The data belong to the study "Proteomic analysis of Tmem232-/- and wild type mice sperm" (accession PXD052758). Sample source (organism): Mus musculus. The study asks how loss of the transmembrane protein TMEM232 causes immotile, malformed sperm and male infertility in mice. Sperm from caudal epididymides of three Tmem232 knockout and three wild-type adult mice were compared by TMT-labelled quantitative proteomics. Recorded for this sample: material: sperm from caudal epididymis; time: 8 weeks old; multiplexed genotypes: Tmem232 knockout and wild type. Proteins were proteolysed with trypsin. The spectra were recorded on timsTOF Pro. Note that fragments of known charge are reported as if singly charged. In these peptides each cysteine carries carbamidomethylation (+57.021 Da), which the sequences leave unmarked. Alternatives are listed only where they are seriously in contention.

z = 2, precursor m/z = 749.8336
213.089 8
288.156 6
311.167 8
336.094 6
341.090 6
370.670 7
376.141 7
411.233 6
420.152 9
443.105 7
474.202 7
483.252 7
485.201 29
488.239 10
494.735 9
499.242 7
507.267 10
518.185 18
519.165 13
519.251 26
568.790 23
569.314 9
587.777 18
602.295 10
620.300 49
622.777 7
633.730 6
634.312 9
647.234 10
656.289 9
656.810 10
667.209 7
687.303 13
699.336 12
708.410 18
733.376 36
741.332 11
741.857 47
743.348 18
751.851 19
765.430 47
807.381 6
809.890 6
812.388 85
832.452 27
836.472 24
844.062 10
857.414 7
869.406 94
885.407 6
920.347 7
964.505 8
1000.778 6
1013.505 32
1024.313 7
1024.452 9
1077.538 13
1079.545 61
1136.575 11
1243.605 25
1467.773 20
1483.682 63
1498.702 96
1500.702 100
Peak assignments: 519.251 [y5+]; 620.300 [y6+ +T]; 733.376 [y7+ +L]; 832.452 [y8+ +V]; 1077.538 [y10+ +NM]; 667.209 [b6+]; 602.295 [y6-H2O+]
Sequences that fit:
1. CSSSNMVLTGSAER | high
Bond coverage: 5 of 13
Neutral mass: 1497.653 Da
Order not fixed by the main ion series: C1-S4, N5-M6, G10-R14